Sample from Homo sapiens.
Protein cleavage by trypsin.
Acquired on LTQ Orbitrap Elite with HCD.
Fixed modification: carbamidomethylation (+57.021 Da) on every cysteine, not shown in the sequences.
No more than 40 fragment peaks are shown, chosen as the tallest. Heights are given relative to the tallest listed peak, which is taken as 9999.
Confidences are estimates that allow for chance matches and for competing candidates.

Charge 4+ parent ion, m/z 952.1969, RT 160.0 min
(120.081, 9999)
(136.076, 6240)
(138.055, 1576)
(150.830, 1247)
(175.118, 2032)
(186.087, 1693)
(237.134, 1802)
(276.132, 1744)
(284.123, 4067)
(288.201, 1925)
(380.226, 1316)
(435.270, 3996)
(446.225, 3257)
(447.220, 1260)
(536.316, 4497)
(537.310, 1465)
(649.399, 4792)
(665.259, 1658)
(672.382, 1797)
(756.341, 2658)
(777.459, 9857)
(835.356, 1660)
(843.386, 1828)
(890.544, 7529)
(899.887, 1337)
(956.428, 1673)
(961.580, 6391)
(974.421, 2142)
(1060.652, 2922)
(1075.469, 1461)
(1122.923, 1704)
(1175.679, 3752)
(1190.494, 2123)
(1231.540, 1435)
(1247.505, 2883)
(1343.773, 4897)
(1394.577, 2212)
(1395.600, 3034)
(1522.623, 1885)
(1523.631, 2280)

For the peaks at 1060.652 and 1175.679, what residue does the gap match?
For a gap of 115.027, the match is aspartate (D), with residue mass 115.027.

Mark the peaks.
y1 +R: 175.118
y2 +L: 288.201
y3 +F: 435.270
y4 +T: 536.316
y5 +L: 649.399
y6 +Q: 777.459
y7 +I: 890.544
y8 +A: 961.580
y9 +V: 1060.652
y10 +D: 1175.679
y12 +PA: 1343.773
y12++: 672.382
b2 +HV: 237.134
b6: 756.341
b7 +S: 843.386
b8 +M: 974.421
b9 +T: 1075.469
b10 +D: 1190.494
b11 +G: 1247.505
b12 +F: 1394.577
b13 +Q: 1522.623
b14++ +F: 835.356
b15++ +E: 899.887
y6-H2O++: 380.226
internal-GQ: 186.087
internal-FQ: 276.132
internal-DPA: 284.123
Imm-F: 120.081
Imm-Y: 136.076
b13 isotope: 1523.631

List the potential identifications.
* HVWFGESMTDGFQFEYGGQGSDPADVAIQLTFLR, probability 99%

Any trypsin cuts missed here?
Missed sites: 0.

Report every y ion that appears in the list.
y1, y2, y3, y4, y5, y6, y7, y8, y9, y10 and y12.

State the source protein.
Collagen alpha-1(I) chain (COL1A1, P02452), residues 1323 to 1356.

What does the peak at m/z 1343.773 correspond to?
You are looking at y12 at m/z 1343.773, which corresponds to the last 12 residues (PADVAIQLTFLR), charge 1+.